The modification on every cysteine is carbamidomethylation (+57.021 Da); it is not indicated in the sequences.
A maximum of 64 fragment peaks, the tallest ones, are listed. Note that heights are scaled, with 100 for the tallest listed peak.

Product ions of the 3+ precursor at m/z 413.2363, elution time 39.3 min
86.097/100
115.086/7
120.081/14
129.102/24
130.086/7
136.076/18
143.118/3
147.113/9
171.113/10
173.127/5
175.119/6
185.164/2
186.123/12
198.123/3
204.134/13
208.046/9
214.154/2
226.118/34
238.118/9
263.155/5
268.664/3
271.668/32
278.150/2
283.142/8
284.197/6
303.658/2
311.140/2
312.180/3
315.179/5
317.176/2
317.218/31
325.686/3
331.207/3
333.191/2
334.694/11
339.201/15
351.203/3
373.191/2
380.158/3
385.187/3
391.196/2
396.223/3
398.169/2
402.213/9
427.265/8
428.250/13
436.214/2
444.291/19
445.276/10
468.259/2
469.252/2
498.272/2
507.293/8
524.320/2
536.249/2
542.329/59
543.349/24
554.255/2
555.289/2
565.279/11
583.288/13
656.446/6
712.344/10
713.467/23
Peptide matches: {"GKFYSLPQLGK": "99%"}
Calculated mass: 1236.6867 Da; Error: +0.3 ppm; Share of listed intensity explained: 70%; Bonds covered: 8 of 10; Observed mass: 1236.687 Da
Annotated peaks:
- y1, 147.113
- y2, 204.134
- y3, 317.218
- y4, 445.276
- y5, 542.329
- y5(2+), 271.668
- b2, 186.123
- b3, 333.191
- b5, 583.288
- y1-H2O, 129.102
- y1-NH3, 130.086
- y4-H2O, 427.265
- y4-NH3, 428.250
- y5-NH3(2+), 263.155
- b3-H2O, 315.179
- b5-H2O, 565.279
- b5-H2O(2+), 283.142
- a5, 555.289
- int(LG-CO), 143.118
- int(LG), 171.113
- int(PQ-CO), 198.123
- int(PQ), 226.118
- int(FY), 311.140
- int(LPQ), 339.201
- int(FYS-H2O), 380.158
- int(PQLG), 396.223
- int(FYS), 398.169
- immonium L/I, 86.097
- immonium F, 120.081
- immonium Y, 136.076

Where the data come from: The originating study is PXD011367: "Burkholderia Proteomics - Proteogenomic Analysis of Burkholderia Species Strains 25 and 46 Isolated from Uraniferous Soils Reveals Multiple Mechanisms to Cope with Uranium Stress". The sample originates from Burkholderia sp. H5.7(2011). Protease for the digest: trypsin. Instrument = Q Exactive.